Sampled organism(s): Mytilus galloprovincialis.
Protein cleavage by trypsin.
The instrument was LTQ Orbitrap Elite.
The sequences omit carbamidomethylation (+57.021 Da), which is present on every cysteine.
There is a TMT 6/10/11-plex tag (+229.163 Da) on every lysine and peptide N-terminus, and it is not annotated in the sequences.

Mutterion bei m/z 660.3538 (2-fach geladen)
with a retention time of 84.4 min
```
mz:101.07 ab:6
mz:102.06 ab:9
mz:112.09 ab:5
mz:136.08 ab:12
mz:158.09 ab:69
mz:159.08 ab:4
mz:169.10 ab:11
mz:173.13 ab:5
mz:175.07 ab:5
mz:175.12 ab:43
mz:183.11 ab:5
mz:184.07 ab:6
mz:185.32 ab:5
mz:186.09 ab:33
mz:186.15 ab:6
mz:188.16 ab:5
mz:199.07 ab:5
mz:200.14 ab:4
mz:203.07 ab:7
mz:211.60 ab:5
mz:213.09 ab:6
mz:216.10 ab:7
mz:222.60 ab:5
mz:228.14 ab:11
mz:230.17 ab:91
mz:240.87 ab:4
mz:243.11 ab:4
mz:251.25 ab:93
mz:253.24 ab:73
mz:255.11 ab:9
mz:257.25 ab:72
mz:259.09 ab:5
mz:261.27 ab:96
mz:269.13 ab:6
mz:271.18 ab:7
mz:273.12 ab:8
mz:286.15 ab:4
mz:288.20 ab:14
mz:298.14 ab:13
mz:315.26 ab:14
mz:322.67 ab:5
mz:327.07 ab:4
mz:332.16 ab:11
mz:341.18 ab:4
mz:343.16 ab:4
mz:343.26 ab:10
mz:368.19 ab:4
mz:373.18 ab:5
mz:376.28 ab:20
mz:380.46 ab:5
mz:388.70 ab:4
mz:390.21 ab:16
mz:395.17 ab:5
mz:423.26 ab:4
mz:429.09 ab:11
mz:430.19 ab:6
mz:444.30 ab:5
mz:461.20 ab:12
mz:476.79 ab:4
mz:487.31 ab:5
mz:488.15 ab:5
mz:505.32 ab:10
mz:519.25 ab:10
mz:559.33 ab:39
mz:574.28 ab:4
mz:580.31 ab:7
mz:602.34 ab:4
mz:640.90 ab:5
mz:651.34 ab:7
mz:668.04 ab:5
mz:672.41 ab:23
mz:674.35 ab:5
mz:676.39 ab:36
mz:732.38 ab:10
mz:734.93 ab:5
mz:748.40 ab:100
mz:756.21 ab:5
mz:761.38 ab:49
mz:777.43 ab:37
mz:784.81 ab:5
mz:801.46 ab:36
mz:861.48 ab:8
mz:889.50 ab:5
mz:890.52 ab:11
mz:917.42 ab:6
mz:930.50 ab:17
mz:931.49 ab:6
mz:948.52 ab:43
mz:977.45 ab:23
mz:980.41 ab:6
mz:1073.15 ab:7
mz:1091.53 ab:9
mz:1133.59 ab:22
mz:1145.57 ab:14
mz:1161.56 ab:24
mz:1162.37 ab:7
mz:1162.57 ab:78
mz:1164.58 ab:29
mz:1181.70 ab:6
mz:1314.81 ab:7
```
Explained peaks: 101.07: imm Q; 102.06: imm E; 112.09: imm R-NH3; 158.09: y1-NH3; 175.12: y1; 230.17: tag ion; 286.15: y2-NH3; 315.26: a1; 343.26: b1; 373.18: y3-NH3; 390.21: y3; 430.19: y7-NH3^2; 444.30: b2; 519.25: y4; 559.33: b3; 651.34: precursor-H2O^2; 672.41: b4; 761.38: y6; 801.46: b5; 930.50: b6; 977.45: y8
Sequence: ITDIEESQR
Probability: 99%
PTMs: only the fixed ones | Monoisotopic mass: 1318.6931 Da | Precursor error: -0.1 ppm | Cleavages seen: 7 of 8 | Protein: Brain tumor protein (MGAL_10B029745, A0A8B6DBJ6) | Residues: 205-213 | Taxon: Mytilus galloprovincialis